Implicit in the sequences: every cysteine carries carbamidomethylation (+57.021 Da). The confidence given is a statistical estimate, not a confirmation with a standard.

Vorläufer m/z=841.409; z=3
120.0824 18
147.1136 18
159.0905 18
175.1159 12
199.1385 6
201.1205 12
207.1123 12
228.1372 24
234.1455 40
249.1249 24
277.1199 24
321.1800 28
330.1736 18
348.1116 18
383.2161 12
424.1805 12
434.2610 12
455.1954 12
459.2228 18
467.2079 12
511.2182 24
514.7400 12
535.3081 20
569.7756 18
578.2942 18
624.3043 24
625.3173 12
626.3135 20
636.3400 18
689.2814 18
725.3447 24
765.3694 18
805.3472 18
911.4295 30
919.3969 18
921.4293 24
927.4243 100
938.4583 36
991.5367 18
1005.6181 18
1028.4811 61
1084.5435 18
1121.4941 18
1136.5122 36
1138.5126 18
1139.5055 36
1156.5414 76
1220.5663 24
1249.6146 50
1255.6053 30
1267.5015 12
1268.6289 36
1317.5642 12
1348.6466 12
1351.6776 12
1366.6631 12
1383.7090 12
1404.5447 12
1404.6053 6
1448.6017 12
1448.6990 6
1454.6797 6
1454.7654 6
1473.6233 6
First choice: FEFSLTNVESLVQTCMTTLSSK 99%
Backbone bonds with an ion: 15 of 21 | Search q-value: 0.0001 | Protein: T-complex protein 1 subunit epsilon (CEY00_Acc03372, A0A2R6REV9) | Location: 151-172 | Protein's organism: Actinidia chinensis
Peak annotations:
120.0824  Imm-F
147.1136  y1
234.1455  y2
249.1249  a2
277.1199  b2
321.1800  y3
424.1805  b3
434.2610  y4
511.2182  b4
514.7400  y9 2+
535.3081  y5
569.7756  y10-H2O 2+
624.3043  b5
725.3447  b6
921.4293  b8-NH3
927.4243  y8
938.4583  b8
1028.4811  y9
1136.5122  b10-H2O
1138.5126  y10-H2O
1139.5055  y10-NH3
1156.5414  y10
1249.6146  b11-H2O
1255.6053  y11
1351.6776  y12-NH3
1366.6631  b12

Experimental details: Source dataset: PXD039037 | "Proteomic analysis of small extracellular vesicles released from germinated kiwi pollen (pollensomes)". organism=Actinidia chinensis. Conditions of this sample: material: extracellular vesicles from pollen; treatment: germinated pollen; medium: germination medium (10% sucrose, boric acid, calcium nitrate). Digestion: trypsin. Instrument | TripleTOF 6600.